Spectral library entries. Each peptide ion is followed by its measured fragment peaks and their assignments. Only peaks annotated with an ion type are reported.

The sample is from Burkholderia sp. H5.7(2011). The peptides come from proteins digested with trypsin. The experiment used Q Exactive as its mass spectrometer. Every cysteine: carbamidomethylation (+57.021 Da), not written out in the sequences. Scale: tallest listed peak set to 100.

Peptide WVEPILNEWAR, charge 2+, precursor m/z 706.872
Peak: 102.055 / 1.6 [immonium E]
Peak: 159.091 / 28.4 [immonium W]
Peak: 175.120 / 11.7 [y1]
Peak: 183.150 / 10.7 [int(PI-CO)]
Peak: 201.123 / 5.7 [int(VE-CO)]
Peak: 211.145 / 4.8 [int(PI)]
Peak: 229.119 / 2.4 [int(VE)]
Peak: 246.156 / 2.3 [y2]
Peak: 258.160 / 89.1 [a2]
Peak: 286.155 / 36.0 [b2]
Peak: 415.197 / 9.2 [b3]
Peak: 432.235 / 9.6 [y3]
Peak: 499.772 / 7.0 [y8^2]
Peak: 561.279 / 8.2 [y4]
Peak: 675.320 / 19.6 [y5]
Peak: 788.403 / 23.5 [y6]
Peak: 901.491 / 10.1 [y7]
Peak: 981.513 / 2.3 [b8]
Peak: 998.541 / 100.0 [y8]
Peak: 1109.565 / 8.8 [y9-H2O]
Peak: 1127.587 / 46.3 [y9]
Peak: 1226.642 / 9.5 [y10]
Confidence in the match: very high, 99%